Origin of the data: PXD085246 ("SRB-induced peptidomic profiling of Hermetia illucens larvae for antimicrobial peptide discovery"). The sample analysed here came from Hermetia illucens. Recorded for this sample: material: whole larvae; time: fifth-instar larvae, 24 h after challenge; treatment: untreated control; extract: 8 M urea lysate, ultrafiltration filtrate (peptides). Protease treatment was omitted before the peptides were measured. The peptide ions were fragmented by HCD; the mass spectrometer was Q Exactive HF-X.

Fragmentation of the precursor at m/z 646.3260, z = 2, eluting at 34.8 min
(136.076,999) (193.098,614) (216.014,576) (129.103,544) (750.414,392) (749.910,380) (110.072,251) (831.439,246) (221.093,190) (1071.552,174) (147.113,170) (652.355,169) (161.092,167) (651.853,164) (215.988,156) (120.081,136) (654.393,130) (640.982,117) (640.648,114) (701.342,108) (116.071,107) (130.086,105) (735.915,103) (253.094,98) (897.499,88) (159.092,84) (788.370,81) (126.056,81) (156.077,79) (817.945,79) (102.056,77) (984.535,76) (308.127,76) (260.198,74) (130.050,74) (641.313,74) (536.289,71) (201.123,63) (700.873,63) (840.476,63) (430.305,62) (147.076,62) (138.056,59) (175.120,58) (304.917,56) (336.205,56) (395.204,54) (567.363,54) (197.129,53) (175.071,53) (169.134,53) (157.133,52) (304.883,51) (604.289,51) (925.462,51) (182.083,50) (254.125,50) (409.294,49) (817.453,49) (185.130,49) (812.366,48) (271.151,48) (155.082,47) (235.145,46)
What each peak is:
mz,ion
110.07,immonium H
129.10,y1-H2O+
130.09,y1-NH3+
136.08,immonium Y
147.11,y1+
159.09,immonium W
193.10,a2+
221.09,b2+
260.20,y2+
308.13,b3+
395.20,int(SHGL)
430.31,y4+
536.29,y10++
567.36,y5+
654.39,y6+
840.48,y7+
897.50,y8+
984.54,y9+
1071.55,y10+
Candidate sequences:
  GYSSGWSHGLIK: near certain, 99%
Molecular formula: C59H86N16O17
Precursor error: +1.4 ppm
Protein: Uncharacterized protein (HERILL_LOCUS8684, A0A7R8URU7)
Location: 564-575
Neutral mass: 1290.637 Da
Residues the ladder does not order: G1-Y2, G9-L10